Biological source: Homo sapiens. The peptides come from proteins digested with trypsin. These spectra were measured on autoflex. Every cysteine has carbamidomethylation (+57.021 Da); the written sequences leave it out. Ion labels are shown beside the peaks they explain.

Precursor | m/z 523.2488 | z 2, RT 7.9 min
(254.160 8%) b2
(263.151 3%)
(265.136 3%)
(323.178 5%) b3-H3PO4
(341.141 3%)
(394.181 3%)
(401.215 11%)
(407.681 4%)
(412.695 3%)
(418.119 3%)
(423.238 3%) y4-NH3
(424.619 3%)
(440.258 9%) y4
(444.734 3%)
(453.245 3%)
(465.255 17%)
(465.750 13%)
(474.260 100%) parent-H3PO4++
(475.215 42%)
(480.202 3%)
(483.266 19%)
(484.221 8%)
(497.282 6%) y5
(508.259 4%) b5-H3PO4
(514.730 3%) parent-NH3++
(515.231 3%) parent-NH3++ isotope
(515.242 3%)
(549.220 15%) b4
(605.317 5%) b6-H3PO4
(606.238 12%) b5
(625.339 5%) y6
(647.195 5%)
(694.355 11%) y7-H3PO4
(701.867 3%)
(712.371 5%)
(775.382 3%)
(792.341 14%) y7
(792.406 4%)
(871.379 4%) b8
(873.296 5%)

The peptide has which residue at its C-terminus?
The residue is arginine (R).

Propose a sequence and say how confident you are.
1. RPS(+79.97)QGPPAR | 98%

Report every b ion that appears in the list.
b2, b4, b5 and b8.

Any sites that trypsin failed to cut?
Zero missed sites.

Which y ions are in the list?
y4, y5, y6 and y7.

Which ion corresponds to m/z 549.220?
Ion b4 is the peak at m/z 549.220: the first 4 residues (RPSQ), charge 1+.